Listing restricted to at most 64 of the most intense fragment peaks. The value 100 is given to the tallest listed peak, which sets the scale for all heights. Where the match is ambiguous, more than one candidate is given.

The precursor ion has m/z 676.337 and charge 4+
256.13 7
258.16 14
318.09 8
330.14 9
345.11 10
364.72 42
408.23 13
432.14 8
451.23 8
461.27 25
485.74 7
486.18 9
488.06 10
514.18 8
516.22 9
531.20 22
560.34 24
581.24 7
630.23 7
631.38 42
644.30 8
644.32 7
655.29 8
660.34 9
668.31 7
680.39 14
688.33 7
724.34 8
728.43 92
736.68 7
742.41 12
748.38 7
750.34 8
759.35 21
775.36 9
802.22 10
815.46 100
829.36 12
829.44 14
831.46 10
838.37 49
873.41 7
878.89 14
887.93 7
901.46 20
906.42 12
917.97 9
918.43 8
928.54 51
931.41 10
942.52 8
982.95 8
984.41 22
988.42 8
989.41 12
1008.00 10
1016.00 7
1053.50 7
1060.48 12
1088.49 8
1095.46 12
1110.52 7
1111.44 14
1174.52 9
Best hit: (+42.01)-SSDVEKDKSEAIDNDVISPAVGSGIK, very low
Fragment matches: 461.27: y5, 560.34: y6, 631.38: y7, 728.43: y8, 364.72: y8²⁺, 815.46: y9, 928.54: y10, 838.37: b15²⁺, 829.36: b15-H2O²⁺, 878.89: b16-H2O²⁺, 256.13: int. SPA, 345.11: int. DND

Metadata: The analysed material came from Arabidopsis thaliana. Sample conditions: extract: IgG bead affinity purification, in-gel tryptic digest. Protease: trypsin. The experiment used maXis as its mass spectrometer.